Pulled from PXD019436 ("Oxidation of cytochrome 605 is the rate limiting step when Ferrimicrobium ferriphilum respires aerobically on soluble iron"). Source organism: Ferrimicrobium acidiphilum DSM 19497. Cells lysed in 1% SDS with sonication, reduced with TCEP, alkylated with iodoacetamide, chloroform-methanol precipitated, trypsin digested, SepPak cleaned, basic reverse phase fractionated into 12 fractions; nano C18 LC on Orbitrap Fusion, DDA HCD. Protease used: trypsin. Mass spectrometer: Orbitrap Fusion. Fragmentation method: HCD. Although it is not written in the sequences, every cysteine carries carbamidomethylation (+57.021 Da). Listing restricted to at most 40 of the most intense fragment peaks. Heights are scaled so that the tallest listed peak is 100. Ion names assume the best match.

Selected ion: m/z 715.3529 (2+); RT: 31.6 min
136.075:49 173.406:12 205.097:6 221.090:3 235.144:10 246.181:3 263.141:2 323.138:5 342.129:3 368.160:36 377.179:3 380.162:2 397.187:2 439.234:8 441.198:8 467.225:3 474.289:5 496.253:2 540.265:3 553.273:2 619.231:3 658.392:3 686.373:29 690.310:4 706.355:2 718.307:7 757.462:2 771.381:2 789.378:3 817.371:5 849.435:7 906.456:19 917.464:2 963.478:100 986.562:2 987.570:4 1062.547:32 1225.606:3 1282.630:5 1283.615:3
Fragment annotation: 246.181 y2+ +VK; 474.289 y4+ +EV; 686.373 y6+ +PD; 849.435 y7+ +Y; 906.456 y8+ +G; 963.478 y9+ +G; 1062.547 y10+ +V; 1225.606 y11+ +Y; 1282.630 y12+ +G; 205.097 b2+ +FG; 368.160 b3+ +Y; 467.225 b4+ +V; 439.234 a4+; 706.355 p-H2O++; 221.090 internal-GY; 235.144 internal-YV-CO; 263.141 internal-YV; 342.129 internal-PDE; 377.179 internal-GYVG; 441.198 internal-PDEV; 540.265 internal-PDEVV; 136.075 Y immonium
Likeliest peptide: FGYVGGYPDEVVK (0.99)
Molecular formula: C68H96N14O20
Precursor error: -0.9 ppm
Source protein: 2-amino-4-hydroxy-6-hydroxymethyldihydropteridine diphosphokinase (folK, A0A0D8FVK4)
Position in protein: 134-146
Order not fixed by the main ion series: P8-D9, E10-V11, V12-K13